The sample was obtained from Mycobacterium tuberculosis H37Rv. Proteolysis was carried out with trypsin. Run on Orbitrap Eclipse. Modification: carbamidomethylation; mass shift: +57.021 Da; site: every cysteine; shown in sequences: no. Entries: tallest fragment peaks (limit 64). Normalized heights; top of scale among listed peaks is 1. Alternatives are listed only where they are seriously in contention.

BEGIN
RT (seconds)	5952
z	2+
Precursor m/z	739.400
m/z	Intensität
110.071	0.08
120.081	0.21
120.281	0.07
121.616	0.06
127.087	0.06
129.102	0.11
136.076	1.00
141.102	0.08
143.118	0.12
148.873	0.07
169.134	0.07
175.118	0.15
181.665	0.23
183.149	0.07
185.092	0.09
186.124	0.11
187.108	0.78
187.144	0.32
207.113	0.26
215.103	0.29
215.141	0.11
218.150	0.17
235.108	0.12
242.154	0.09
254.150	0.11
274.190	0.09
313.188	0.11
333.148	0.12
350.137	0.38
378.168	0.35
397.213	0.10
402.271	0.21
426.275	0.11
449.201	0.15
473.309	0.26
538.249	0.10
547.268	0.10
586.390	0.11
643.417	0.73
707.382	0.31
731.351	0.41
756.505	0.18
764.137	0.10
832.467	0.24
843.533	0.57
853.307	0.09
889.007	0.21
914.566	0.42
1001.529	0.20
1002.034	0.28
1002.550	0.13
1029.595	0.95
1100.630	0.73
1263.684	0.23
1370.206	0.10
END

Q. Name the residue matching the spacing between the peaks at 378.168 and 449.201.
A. The two peaks differ by 71.033; this matches alanine (A), residue mass 71.037.

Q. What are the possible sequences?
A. DVYADASLGLAALAK
ID confidence: 99%

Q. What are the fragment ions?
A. 136.076: immonium Y, 1029.595: y11, 187.108: a2, 1100.630: y12, 643.417: y7, 843.533: y9, 914.566: y10, 350.137: internal-YAD, 378.168: b3, 215.103: b2, 473.309: y5, 207.113: internal-YA-CO, 1263.684: y13, 402.271: y4, 756.505: y8, 218.150: y2, 449.201: b4, 235.108: internal-YA, 313.188: internal-GLAA, 586.390: y6, 129.102: y1-H2O

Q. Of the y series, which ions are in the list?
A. y2, y4, y5, y6, y7, y8, y9, y10, y11, y12 and y13.

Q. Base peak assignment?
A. m/z 136.076 corresponds to immonium Y, i.e. the immonium ion of tyrosine.